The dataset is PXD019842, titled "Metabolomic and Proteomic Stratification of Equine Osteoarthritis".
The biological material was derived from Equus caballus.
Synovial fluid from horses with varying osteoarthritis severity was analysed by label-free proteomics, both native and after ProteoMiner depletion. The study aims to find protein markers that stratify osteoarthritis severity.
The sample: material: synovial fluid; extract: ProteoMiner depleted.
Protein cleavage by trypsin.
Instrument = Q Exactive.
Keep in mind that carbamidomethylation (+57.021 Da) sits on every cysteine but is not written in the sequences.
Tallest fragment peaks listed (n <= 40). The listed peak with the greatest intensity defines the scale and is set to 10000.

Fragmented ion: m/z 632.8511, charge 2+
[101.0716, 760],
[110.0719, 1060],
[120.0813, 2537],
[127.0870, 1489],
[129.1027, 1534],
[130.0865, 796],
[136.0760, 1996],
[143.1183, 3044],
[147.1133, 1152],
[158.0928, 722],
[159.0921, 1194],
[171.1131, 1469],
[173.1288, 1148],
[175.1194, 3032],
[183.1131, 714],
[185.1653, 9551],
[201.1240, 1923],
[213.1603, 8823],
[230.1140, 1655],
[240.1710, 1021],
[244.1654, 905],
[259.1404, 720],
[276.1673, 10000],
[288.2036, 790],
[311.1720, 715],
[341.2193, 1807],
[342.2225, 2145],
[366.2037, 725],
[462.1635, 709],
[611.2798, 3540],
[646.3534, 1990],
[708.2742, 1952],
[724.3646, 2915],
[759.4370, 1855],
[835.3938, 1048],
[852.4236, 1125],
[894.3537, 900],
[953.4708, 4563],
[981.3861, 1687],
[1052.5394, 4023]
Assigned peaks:
m/z 101.07: Imm-Q
m/z 136.08: Imm-Y
m/z 143.12: internal LG-CO
m/z 158.09: y1-NH3
m/z 171.11: internal LG
m/z 173.13: internal VT-CO
m/z 175.12: y1
m/z 183.11: internal VT-H2O
m/z 185.17: a2
m/z 201.12: internal VT
m/z 213.16: b2
m/z 230.11: internal TQ
m/z 259.14: y2-NH3
m/z 276.17: y2
m/z 611.28: y5
m/z 724.36: y6
m/z 835.39: y7-NH3
m/z 852.42: y7
m/z 953.47: y8
m/z 1052.54: y9
Peptide matches: {"LVVTQLGYDTR": "99%"}
Modified residues: none
Elemental formula: C56H93N15O18
Calculated monoisotopic mass: 1263.6823 Da
Precursor error: +4.2 ppm
Share of listed intensity explained: 70%
Cleavages seen: 7 of 10
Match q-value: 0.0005
From protein: ATP-dependent 6-phosphofructokinase (PFKP, A0A5F5PZA2)
Observed mass: 1263.688 Da
Cleavage: one end was not made by the enzyme